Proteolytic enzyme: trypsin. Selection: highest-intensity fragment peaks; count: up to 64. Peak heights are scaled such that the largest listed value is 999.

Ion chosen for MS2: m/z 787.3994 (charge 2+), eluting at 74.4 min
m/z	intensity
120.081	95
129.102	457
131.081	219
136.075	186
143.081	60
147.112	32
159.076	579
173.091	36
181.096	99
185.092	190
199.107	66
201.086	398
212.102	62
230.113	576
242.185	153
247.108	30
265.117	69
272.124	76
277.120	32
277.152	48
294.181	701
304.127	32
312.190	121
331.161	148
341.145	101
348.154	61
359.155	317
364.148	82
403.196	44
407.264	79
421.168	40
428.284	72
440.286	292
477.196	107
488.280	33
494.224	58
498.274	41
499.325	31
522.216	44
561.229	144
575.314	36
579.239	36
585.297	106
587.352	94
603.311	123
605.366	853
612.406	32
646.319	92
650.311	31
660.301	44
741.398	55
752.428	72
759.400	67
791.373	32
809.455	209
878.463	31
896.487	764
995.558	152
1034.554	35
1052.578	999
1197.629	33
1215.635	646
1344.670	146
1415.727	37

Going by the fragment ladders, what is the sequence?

The 2+ precursor ion, m/z 787.3994, has neutral mass 1572.784 Da.

For the y series, read from the C-terminus and start from water plus a proton (19.018):
y2 294.181: +275.163 = a gap consistent with F + K
y3 407.264: +113.083 = L/I
y5 605.366: +198.102 = a gap consistent with P + T
y6 752.428: +147.062 = F
y7 809.455: +57.027 = G
y8 896.487: +87.032 = S
y9 995.558: +99.071 = V
y10 1052.578: +57.020 = G
y11 1215.635: +163.057 = Y
y12 1344.670: +129.035 = E
Going from the last y ion to the whole peptide (MH+): 229.12 = a gap consistent with Q + T

b series read N-terminus first; origin at a proton (1.007):
b2 159.076: +158.069 = a gap consistent with A + S, or G + T
b3 230.113: +71.037 = A
b4 359.155: +129.042 = E
b5 522.216: +163.061 = Y
b6 579.239: +57.023 = G

Result: {158.069}AEYGVSGF{198.102}L{275.163}, incomplete where a mass is shown. I and L are not distinguished.

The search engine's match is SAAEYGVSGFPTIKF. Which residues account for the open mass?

SA weighs 158.069, for the gap of 158.069.
PT weighs 198.100, for the gap of 198.102.
KF weighs 275.163, for the gap of 275.163.
Total: 1572.782 Da calculated, 1572.784 Da from the precursor.

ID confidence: 99%
Fragment assignments:
| m/z | ion |
|---|---|
| 294.18 | y2 |
| 407.26 | y3 |
| 605.37 | y5 |
| 752.43 | y6 |
| 809.46 | y7 |
| 896.49 | y8 |
| 995.56 | y9 |
| 498.27 | y9 2+ |
| 1052.58 | y10 |
| 1215.64 | y11 |
| 1344.67 | y12 |
| 1415.73 | y13 |
| 159.08 | b2 |
| 230.11 | b3 |
| 359.16 | b4 |
| 522.22 | b5 |
| 579.24 | b6 |
| 277.15 | y2-NH3 |
| 587.35 | y5-H2O |
| 1034.55 | y10-H2O |
| 1197.63 | y11-H2O |
| 212.10 | b3-H2O |
| 341.15 | b4-H2O |
| 561.23 | b6-H2O |
| 660.30 | b7-H2O |
| 131.08 | a2 |
| 331.16 | a4 |
| 494.22 | a5 |
| 143.08 | internal AA |
| 173.09 | internal AE-CO |
| 181.10 | internal PT-H2O |
| 199.11 | internal PT |
| 201.09 | internal AE |
| 242.19 | internal IK |
| 272.12 | internal AAE |
| 312.19 | internal PTI |
| 364.15 | internal AEY |
| 403.20 | internal GFPT |
| 421.17 | internal AEYG |
| 440.29 | internal PTIK |
| 120.08 | Imm-F |
| 136.08 | Imm-Y |